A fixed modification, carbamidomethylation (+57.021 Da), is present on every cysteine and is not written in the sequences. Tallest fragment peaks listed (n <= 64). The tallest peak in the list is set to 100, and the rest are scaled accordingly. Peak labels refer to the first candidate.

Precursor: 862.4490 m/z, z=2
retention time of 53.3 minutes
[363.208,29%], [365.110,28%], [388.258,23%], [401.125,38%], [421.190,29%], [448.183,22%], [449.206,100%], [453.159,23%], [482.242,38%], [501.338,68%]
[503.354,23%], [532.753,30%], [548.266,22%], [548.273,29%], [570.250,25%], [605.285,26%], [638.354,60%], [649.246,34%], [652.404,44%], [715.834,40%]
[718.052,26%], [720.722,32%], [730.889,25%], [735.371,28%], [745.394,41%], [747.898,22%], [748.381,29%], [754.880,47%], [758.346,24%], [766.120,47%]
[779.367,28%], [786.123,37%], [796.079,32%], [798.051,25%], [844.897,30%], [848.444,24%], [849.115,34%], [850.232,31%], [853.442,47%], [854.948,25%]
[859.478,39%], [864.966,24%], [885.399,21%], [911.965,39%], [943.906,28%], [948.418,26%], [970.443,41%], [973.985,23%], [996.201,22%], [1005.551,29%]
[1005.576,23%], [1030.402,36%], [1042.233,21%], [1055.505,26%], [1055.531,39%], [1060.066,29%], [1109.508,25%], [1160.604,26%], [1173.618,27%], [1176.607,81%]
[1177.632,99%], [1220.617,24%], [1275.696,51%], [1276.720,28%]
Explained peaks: 388.258 y3 | 501.338 y4 | 1005.551 y8 | 1176.607 y10 | 1275.696 y11 | 638.354 y11++ | 748.381 y13++ | 449.206 b4 | 548.273 b5 | 605.285 b6 | 853.442 prec-H2O++ | 448.183 int GNFE
Sequence: VEGYVGNFEVEILQK (prob. 0.99)
Mods: none; Formula: C79H122N18O25; Monoisotopic mass: 1722.8829 Da; Backbone bonds with an ion: 7 of 14; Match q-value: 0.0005; Species: Candidatus Lokiarchaeum; Neutral mass: 1722.883 Da

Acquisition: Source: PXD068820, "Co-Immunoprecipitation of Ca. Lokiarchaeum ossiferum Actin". Taxon: Candidatus Lokiarchaeum ossiferum. Conditions of this sample: material: formaldehyde-crosslinked cell lysate; treatment: IgG beads (control); extract: immunoprecipitation, on-bead digest. Proteolytic enzyme: trypsin. Instrument: timsTOF HT.